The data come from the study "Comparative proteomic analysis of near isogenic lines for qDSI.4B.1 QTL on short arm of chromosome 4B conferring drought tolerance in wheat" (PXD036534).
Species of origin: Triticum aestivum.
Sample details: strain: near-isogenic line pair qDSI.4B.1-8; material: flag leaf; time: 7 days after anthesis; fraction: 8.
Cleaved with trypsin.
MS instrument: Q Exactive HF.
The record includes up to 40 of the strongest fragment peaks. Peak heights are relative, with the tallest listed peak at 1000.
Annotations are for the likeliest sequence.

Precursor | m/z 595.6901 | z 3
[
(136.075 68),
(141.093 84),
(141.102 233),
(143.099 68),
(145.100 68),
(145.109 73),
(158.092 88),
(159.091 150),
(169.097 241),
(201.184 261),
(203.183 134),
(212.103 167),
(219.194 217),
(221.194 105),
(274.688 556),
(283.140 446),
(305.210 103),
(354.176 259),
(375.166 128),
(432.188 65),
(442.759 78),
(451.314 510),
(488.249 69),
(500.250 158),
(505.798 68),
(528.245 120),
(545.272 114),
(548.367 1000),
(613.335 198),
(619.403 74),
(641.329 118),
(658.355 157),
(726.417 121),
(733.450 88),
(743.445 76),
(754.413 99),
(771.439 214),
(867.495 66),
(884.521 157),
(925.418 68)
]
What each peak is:
136.075: Y immonium
141.102: internal-PA-28
169.097: internal-PA
212.103: internal-PN
274.688: y2^2
283.140: internal-PAN
305.210: whole tag
354.176: internal-PANA
375.166: internal-PNY
432.188: internal-GPNY
442.759: y6-17^2
451.314: y1
488.249: internal-PNYL
528.245: b5-17
545.272: b5
548.367: y2
619.403: y3
641.329: b6-17
658.355: b6
733.450: y4
743.445: a7
754.413: b7-17
771.439: b7
867.495: b8-17
884.521: b8
Best candidate: LGPNYLLLPANAPK[iTRAQ8plex]
Posterior probability: 0.99
Chemical formula: C77[13C]7H137N20[15N]O21; Precursor error: -1.0 ppm; Bonds covered: 8 of 13; Observed mass: 1784.048 Da